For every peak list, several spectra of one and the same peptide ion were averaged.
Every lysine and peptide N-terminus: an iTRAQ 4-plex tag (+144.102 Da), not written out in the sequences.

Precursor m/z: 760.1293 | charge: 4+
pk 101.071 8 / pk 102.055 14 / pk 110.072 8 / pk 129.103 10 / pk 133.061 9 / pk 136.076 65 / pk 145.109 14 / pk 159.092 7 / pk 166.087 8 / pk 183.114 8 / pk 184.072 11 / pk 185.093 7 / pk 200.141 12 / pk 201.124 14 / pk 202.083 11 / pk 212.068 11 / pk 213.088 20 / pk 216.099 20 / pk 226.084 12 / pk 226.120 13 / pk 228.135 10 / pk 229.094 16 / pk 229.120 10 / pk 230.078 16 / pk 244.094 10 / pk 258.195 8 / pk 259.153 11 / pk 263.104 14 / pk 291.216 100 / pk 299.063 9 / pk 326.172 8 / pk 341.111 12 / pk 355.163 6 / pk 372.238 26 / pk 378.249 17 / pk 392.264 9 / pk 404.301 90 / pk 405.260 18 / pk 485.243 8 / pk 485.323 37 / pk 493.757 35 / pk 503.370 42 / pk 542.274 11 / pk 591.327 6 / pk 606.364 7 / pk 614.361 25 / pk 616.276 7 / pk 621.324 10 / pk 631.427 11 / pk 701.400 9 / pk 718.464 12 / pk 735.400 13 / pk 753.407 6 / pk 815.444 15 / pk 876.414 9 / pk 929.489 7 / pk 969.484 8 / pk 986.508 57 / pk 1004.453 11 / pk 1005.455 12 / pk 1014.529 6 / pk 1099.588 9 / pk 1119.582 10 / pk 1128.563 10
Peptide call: NLIESNNGIFDLSQNDGDDNSQVLK
Probability: 99%
Runners-up: none in contention
Formula: C122[13C]6H205N35[15N]2O48
Explained intensity: 61%
Marked peaks:
291.216 y1
404.301 y2
503.370 y3
631.427 y4
718.464 y5
1119.582 y9
259.153 b1
372.238 b2
485.323 b3
614.361 b4
701.400 b5
815.444 b6
929.489 b7
986.508 b8
1099.588 b9
969.484 b8-NH3
183.114 LS-H2O internal
184.072 SN-H2O internal
200.141 QV-CO internal
201.124 LS internal
202.083 SN internal
216.099 SQ internal
228.135 QV internal
229.094 NN internal
229.120 DL internal
230.078 ND internal
263.104 FD internal
101.071 immonium Q
102.055 immonium E
145.109 whole tag

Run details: The origin of the sample is Plasmodium falciparum. The data were collected using HCD fragmentation.